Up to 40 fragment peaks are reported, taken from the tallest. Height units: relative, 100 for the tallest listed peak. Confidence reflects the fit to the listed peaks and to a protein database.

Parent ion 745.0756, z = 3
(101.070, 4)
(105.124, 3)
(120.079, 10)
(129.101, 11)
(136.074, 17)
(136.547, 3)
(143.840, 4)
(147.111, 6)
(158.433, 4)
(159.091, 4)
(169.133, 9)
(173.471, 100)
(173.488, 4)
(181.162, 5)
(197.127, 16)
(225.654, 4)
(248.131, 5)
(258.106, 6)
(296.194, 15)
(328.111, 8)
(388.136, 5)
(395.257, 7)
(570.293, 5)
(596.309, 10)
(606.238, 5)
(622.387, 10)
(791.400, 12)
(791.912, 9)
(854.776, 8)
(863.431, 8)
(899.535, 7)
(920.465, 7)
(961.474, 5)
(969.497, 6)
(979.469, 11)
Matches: {"VPVVLGSPDDVQEYISIFKK": "90%"}
Mods: none
Formula: C104H165N23O31
Calculated monoisotopic mass: 2232.2042 Da
Mass error: +0.4 ppm
Explained intensity: 39%
Backbone bonds with an ion: 7 of 19
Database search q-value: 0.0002
Source protein: Fructose-1,6-bisphosphatase 1 (H4Q32_002846, A0ABQ8MP14)
Protein's organism: Labeo rohita
Order not fixed by the main ion series: V1-P2, G6-S7, P8-I15, S16-K19
Labelled peaks: Q immonium (101.07), F immonium (120.08), y1-H2O+ (129.10), Y immonium (136.07), y1+ (147.11), a2+ (169.13), b2+ (197.13), b3+ (296.19), int. PDD (328.11), b4+ (395.26), y5+ (622.39), y13++ (791.40), y15++ (863.43), y17++ (969.50)

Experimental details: The sample is from Labeo rohita. Experimental condition: material: intestine tissue; treatment: vehicle (PBS injection); time: 48 hours post infection. The proteins underwent trypsin digestion. Precursors were fragmented using HCD; instrument: Orbitrap Fusion.